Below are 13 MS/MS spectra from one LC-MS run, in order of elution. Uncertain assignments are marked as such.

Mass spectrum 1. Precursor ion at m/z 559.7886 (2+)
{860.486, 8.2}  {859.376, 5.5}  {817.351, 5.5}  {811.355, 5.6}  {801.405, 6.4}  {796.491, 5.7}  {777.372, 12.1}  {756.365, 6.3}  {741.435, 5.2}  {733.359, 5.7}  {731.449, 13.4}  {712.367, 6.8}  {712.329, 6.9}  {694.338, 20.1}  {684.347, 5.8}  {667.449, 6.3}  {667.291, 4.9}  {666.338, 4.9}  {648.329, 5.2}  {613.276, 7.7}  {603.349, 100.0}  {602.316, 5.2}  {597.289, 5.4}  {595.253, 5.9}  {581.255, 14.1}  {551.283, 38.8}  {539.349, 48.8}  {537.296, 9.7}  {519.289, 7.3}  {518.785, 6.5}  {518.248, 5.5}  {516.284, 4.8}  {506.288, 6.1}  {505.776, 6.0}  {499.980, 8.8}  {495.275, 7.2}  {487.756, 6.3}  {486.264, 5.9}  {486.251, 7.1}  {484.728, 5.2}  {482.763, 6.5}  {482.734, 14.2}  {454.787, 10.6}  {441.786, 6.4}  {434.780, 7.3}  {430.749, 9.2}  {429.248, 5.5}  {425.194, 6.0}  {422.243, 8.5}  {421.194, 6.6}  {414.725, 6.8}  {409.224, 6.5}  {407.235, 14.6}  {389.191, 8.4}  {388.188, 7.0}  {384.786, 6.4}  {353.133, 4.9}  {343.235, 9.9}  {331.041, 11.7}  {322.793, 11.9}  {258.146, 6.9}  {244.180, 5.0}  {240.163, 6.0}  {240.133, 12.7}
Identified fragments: {"343.235": "y3-CH4SO", "407.235": "y3", "421.194": "b7-H2O++", "422.243": "y7-NH3++", "430.749": "y7++", "486.264": "y8-H2O++", "495.275": "y8++", "551.283": "precursor-NH3++", "603.349": "y5", "613.276": "b5", "667.449": "y6-CH4SO", "694.338": "b6-H2O", "731.449": "y6", "796.491": "y7-CH4SO", "859.376": "b7", "860.486": "y7"}
Possible peptides: {"EEEKPVM(+15.99)LK": "99%"}
Modifications: oxidation on M7
Molecular formula: C48H83N11O17S

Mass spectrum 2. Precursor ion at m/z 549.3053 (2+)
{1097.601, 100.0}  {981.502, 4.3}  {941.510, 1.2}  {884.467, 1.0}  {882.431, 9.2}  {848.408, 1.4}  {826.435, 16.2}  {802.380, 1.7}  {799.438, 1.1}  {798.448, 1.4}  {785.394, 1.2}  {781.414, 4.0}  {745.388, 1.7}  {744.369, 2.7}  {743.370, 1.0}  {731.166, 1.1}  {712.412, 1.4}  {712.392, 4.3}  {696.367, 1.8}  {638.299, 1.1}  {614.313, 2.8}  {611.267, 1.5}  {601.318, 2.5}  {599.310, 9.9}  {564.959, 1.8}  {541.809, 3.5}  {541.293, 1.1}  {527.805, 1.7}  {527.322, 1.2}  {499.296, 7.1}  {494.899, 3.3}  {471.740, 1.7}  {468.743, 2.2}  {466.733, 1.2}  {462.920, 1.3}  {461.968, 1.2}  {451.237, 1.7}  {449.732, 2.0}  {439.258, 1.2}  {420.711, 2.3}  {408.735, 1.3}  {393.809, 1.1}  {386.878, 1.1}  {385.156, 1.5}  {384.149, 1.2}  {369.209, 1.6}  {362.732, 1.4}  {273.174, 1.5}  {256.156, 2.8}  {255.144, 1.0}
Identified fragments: {"255.144": "y2-NH3", "499.296": "y4", "599.310": "b5", "712.392": "b6", "743.370": "y6", "826.435": "b7", "882.431": "y7-NH3", "981.502": "y8-NH3", "1097.601": "precursor"}
Possible peptides: {"VVREDLNPR": "99%"}
Modifications: none
Molecular formula: C46H80N16O15

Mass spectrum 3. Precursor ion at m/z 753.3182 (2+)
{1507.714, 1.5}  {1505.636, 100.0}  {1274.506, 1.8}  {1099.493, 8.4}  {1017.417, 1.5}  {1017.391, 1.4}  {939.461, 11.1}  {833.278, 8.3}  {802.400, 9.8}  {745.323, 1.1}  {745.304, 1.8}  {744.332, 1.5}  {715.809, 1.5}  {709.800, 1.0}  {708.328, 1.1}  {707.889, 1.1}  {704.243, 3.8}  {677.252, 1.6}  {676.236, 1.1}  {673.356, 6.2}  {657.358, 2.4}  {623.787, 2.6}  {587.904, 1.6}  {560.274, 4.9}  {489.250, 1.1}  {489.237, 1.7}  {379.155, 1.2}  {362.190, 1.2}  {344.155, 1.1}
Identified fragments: {"344.155": "y3-NH3", "489.237": "y4", "560.274": "y5", "623.787": "y10++", "673.356": "y6", "704.243": "b6", "709.800": "y12++", "744.332": "precursor-H2O++", "802.400": "y7", "833.278": "b7", "939.461": "y8", "1017.417": "b9", "1099.493": "y9", "1274.506": "b11", "1505.636": "precursor"}
Possible peptides: {"SGDFC(+57.02)HEIAQEGR": "99%"}
Modifications: carbamidomethylation on C5
Molecular formula: C61H92N20O23S

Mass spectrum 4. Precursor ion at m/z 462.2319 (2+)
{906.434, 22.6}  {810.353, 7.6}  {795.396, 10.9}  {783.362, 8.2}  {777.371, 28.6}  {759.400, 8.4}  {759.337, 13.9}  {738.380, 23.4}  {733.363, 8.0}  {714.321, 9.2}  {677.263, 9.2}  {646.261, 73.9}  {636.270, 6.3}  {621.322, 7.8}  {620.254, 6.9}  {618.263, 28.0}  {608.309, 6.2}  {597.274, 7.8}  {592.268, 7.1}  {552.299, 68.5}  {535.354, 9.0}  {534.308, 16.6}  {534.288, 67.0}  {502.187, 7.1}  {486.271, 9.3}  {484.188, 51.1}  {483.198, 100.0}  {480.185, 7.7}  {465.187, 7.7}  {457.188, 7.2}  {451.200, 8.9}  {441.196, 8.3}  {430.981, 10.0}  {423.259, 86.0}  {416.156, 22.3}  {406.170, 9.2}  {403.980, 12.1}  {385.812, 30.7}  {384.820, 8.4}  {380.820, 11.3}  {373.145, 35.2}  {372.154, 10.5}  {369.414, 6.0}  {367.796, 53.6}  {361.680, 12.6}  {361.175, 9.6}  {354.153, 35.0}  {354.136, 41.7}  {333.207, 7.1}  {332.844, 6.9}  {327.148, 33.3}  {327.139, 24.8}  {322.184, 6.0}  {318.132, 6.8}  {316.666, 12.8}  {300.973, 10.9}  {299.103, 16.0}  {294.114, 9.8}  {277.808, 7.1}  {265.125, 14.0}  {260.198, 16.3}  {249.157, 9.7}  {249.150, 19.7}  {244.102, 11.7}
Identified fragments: {"260.198": "y2", "354.153": "b3-H2O", "361.175": "y5-NH3++", "423.259": "y3", "483.198": "b4-H2O", "484.188": "b4-NH3", "534.288": "y4-H2O", "552.299": "y4", "646.261": "b5-H2O", "738.380": "y5", "759.337": "b6-H2O", "777.371": "b6", "795.396": "y6"}
Possible peptides: {"QGWEYLK": "99%"}
Modifications: none
Molecular formula: C44H62N10O12

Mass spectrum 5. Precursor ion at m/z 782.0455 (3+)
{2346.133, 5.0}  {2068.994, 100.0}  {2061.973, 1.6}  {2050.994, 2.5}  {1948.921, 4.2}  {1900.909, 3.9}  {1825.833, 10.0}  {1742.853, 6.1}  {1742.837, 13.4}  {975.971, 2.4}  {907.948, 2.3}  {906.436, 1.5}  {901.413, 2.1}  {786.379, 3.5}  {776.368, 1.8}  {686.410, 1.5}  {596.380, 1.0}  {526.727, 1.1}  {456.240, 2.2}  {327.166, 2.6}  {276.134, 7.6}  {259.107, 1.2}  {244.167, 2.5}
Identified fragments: {"244.167": "y2", "259.107": "b2-NH3", "276.134": "b2", "327.166": "int(PASA)", "456.240": "y4", "776.368": "precursor-NH3+++", "1742.837": "y17", "1900.909": "y19", "2050.994": "y21-H2O", "2068.994": "y21"}
Possible peptides: {"FQPASAPAEDSVSGTLDSKPDPK": "60%"}

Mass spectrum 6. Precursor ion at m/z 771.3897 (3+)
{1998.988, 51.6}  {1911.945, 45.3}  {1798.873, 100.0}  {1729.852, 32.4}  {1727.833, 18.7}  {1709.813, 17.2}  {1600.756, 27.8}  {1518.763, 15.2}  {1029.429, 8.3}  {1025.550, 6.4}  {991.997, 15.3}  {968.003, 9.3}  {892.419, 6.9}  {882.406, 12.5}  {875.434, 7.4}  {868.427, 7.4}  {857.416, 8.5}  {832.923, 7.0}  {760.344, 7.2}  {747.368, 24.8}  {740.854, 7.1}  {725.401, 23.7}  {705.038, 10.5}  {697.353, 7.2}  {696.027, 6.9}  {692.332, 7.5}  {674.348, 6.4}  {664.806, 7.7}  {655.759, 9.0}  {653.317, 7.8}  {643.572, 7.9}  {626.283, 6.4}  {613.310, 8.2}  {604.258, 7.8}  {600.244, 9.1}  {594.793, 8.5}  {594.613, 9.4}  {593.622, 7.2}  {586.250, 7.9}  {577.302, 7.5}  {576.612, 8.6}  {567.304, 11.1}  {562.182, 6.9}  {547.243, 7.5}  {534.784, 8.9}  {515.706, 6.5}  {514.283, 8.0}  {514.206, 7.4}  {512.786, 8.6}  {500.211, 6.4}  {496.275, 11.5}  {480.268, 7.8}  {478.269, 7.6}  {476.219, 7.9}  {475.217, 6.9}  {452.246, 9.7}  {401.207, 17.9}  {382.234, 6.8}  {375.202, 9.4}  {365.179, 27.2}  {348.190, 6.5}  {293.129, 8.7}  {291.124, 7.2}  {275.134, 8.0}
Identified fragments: {"401.207": "b4", "496.275": "b5-H2O", "514.283": "b5", "567.304": "b6-H2O", "725.401": "y6", "1709.813": "y14-H2O", "1727.833": "y14", "1798.873": "y15", "1911.945": "y16", "1998.988": "y17"}
Possible peptides: {"EALSLAQM(+15.99)QEQTLQLEHQAK": "90%"}
Modifications: oxidation on M8
Molecular formula: C97H162N28O35S

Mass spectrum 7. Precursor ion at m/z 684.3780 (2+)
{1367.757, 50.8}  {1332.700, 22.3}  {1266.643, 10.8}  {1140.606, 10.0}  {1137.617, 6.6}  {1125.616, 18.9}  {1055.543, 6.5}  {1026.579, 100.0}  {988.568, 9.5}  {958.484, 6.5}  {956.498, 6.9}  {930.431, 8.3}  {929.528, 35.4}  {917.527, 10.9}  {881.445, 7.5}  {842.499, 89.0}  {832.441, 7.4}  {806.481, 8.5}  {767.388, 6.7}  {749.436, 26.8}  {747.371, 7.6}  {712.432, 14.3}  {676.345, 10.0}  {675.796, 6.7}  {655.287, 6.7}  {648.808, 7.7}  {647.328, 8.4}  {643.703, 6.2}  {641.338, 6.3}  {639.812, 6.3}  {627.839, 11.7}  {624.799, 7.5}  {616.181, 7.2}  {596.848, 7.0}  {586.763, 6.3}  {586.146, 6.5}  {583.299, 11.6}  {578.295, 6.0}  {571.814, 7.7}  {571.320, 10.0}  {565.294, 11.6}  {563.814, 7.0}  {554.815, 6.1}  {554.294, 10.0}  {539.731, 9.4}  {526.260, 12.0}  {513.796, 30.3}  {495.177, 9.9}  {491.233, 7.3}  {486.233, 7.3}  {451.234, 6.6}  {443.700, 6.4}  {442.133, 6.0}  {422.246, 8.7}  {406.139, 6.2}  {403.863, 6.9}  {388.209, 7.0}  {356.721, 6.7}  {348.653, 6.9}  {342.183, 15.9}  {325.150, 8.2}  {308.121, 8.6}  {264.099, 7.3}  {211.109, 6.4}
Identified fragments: {"211.109": "b2-NH3", "325.150": "b3-NH3", "513.796": "y10++", "526.260": "b5", "627.839": "y12++", "842.499": "y8", "929.528": "y9", "1026.579": "y10", "1367.757": "precursor"}
Possible peptides: {"LNNPSPGTVIDLK": "90%"}
Modifications: none
Molecular formula: C60H102N16O20

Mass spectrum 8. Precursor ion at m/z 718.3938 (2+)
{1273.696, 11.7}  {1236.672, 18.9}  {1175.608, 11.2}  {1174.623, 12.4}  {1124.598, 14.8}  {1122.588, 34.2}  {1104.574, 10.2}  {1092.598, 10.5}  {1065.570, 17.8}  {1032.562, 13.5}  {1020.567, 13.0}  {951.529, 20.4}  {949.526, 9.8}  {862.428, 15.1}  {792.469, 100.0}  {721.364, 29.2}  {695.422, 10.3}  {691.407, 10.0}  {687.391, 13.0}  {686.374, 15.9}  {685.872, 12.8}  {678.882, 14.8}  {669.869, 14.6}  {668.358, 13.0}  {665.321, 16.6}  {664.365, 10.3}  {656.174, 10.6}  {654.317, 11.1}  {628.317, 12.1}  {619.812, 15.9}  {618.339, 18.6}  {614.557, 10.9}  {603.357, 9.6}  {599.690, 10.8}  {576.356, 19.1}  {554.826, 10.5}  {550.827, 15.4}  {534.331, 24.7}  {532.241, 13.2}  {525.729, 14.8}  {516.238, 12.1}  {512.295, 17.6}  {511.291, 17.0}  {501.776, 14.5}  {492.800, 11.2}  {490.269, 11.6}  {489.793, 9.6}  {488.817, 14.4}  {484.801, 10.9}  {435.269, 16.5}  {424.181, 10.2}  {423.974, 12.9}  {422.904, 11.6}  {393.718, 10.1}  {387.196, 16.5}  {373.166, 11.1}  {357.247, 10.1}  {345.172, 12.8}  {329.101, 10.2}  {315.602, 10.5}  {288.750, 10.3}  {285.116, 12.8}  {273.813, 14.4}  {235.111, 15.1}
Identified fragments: {"435.269": "int(ALHL)", "511.291": "y4", "618.339": "y12++", "695.422": "y6", "792.469": "y7", "1065.570": "y10", "1104.574": "y11-H2O", "1122.588": "y11"}
Possible peptides: {"SLLGDSAPALHLNK": "90%"}
Modifications: none
Molecular formula: C63H106N18O20

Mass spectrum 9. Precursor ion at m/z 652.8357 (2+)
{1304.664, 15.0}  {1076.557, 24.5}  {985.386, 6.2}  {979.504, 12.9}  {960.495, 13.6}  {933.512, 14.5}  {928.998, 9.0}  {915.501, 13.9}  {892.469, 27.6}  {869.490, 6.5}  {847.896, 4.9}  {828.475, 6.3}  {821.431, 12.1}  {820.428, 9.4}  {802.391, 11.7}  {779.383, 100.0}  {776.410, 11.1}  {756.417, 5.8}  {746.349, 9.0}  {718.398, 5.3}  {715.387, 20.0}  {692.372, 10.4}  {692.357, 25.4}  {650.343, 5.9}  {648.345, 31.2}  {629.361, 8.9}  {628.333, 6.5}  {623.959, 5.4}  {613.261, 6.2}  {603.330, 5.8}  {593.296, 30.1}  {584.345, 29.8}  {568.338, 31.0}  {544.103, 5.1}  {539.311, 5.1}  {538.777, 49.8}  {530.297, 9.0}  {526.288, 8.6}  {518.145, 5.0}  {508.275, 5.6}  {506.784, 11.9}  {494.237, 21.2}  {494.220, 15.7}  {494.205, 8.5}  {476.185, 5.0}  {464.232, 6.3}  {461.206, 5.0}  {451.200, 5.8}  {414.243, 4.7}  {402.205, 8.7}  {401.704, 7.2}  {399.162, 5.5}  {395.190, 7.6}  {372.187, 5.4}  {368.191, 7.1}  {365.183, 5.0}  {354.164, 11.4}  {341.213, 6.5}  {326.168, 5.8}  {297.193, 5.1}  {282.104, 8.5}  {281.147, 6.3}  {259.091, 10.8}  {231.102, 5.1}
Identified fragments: {"326.168": "b3", "395.190": "b4-H2O", "506.784": "y10-CH4SO++", "508.275": "b5-H2O", "526.288": "b5", "538.777": "y10++", "584.345": "y6-CH4SO", "648.345": "y6", "715.387": "y7-CH4SO", "779.383": "y7", "828.475": "y8-CH4SO", "892.469": "y8", "915.501": "y9-CH4SO", "979.504": "y9", "1076.557": "y10", "1304.664": "precursor"}
Possible peptides: {"IDPSIMGGM(+15.99)IVR": "90%"}
Modifications: oxidation on M9
Molecular formula: C55H97N15O17S2

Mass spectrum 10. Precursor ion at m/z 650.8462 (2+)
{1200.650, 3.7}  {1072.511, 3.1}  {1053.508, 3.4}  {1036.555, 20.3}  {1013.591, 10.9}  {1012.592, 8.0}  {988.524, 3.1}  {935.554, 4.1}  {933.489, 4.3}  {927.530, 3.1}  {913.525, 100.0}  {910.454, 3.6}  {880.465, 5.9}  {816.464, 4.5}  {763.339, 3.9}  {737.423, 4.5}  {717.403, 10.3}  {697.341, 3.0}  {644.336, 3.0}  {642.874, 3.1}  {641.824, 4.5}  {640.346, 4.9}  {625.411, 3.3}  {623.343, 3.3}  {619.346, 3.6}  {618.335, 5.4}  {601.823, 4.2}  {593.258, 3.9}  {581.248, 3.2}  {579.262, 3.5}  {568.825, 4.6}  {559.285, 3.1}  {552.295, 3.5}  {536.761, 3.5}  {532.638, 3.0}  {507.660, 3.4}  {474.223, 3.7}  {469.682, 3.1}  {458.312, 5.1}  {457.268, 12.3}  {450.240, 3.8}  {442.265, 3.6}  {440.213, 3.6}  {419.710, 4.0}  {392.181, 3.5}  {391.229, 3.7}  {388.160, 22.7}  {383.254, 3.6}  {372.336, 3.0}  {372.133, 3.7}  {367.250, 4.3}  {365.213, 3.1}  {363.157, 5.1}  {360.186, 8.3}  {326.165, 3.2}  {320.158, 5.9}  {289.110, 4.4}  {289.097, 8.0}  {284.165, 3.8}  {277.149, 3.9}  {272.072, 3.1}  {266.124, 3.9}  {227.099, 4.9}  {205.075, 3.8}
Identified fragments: {"272.072": "b2-NH3", "289.097": "b2", "388.160": "b3", "457.268": "y8++", "458.312": "y4", "618.335": "y5", "640.346": "int(PVVC(+57.02)AL)", "717.403": "y6", "816.464": "y7", "913.525": "y8", "1012.592": "y9"}
Possible peptides: {"C(+57.02)QVPVVC(+57.02)ALVR": "99%"}
Modifications: carbamidomethylation on C1 and carbamidomethylation on C7
Molecular formula: C55H97N17O15S2

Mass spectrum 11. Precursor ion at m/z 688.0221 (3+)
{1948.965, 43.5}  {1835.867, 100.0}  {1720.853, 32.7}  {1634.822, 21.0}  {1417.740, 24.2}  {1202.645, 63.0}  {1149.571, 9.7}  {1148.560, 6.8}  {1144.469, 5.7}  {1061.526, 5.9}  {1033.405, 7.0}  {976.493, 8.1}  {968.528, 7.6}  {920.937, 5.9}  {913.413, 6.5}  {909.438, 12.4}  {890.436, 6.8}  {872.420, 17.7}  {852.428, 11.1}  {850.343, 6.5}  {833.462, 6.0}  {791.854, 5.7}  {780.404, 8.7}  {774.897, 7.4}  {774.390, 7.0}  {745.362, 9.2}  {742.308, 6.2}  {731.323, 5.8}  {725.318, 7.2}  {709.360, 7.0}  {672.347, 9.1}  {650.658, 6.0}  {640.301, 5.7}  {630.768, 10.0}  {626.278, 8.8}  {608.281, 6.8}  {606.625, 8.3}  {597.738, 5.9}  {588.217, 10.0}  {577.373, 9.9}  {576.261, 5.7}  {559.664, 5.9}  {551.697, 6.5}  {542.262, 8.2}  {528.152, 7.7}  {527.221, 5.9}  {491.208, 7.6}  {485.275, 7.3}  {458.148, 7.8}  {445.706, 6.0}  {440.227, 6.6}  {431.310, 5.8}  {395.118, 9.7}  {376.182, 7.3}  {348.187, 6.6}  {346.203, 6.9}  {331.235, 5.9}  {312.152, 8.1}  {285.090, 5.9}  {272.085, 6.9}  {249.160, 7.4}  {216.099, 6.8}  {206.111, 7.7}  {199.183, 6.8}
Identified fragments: {"199.183": "a2", "216.099": "int(GSA)", "331.235": "y3", "527.221": "int(PHYE)", "577.373": "y5", "672.347": "y12-NH3++", "852.428": "y16-NH3++", "909.438": "y17-H2O++", "968.528": "y8", "1202.645": "y10", "1417.740": "y13", "1720.853": "y16", "1835.867": "y17", "1948.965": "y18"}
Possible peptides: {"ILDSSEGSAPHYEVFVALK": "90%"}
Modifications: none
Molecular formula: C94H144N22O30

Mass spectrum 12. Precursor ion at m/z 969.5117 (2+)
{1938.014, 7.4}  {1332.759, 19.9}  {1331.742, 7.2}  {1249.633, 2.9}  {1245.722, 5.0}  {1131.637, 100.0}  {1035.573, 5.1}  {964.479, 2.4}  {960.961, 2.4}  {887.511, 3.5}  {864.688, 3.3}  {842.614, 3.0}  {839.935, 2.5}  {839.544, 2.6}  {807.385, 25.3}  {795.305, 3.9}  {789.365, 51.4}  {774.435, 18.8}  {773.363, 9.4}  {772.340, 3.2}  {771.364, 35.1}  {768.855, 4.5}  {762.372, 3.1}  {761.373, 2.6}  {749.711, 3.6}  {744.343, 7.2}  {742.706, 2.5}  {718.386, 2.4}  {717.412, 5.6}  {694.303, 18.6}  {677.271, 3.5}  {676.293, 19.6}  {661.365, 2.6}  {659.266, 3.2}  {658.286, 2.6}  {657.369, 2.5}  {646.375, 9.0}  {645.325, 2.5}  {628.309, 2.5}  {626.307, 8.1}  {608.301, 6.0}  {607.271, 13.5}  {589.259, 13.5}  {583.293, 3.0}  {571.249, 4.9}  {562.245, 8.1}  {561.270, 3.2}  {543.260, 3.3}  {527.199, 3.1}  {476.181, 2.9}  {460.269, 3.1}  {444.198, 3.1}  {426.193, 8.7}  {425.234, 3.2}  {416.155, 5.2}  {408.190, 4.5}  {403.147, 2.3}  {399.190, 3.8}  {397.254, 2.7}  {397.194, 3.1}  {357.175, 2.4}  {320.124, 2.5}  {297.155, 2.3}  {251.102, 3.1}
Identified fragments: {"251.102": "int(SY)", "357.175": "b3", "426.193": "b4-H2O", "589.259": "b5-H2O", "607.271": "b5", "646.375": "y6", "657.369": "y13-H2O++", "676.293": "b6-H2O", "677.271": "b6-NH3", "694.303": "b6", "717.412": "y7", "774.435": "y8", "807.385": "b7", "839.935": "y16-NH3++", "887.511": "y9", "1131.637": "y11", "1331.742": "y13", "1938.014": "precursor"}
Possible peptides: {"ELNSYSIPFLGADVSVVK": "90%"}
Modifications: none
Molecular formula: C89H140N20O28

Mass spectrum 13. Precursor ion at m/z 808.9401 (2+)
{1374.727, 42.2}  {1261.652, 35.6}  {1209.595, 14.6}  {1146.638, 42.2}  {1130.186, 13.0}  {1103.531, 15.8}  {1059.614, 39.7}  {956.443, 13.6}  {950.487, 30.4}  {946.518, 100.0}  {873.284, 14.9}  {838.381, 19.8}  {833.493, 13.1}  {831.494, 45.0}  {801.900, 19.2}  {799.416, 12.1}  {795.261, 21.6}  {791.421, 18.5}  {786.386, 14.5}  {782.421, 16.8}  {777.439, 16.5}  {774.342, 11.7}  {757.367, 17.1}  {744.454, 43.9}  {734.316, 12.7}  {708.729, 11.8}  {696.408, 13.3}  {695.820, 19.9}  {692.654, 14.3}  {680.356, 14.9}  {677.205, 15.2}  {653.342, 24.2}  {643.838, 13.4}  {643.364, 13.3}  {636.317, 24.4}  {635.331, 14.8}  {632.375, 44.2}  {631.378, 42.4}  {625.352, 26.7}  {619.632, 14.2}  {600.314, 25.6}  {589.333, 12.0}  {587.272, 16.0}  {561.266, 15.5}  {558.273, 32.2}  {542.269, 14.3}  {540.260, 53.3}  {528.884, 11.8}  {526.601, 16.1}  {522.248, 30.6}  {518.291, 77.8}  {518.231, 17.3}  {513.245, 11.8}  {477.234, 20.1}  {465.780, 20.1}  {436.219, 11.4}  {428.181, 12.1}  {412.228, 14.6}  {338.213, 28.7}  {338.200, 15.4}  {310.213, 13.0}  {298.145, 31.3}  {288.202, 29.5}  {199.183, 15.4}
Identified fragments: {"288.202": "y2", "338.213": "b3-H2O", "518.291": "y4", "540.260": "b5-H2O", "558.273": "b5", "631.378": "y5", "653.342": "b6-H2O", "744.454": "y6", "786.386": "b7", "831.494": "y7", "946.518": "y8", "1059.614": "y9", "1146.638": "y10", "1261.652": "y11", "1374.727": "y12"}
Possible peptides: {"ELLDSIDSLLTELR": "99%"}
Modifications: none
Molecular formula: C70H121N17O26

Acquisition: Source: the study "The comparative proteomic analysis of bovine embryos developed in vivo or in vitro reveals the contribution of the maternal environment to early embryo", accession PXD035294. Biological source: Bos taurus. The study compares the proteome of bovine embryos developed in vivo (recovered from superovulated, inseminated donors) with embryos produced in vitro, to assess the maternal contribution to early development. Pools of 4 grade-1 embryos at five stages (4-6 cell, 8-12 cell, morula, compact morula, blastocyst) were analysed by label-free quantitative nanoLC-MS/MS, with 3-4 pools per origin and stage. Experimental condition: material: pool of 4 embryos; time: 8-12 cell stage. Digestion of the proteins employed trypsin. Data acquired on timsTOF.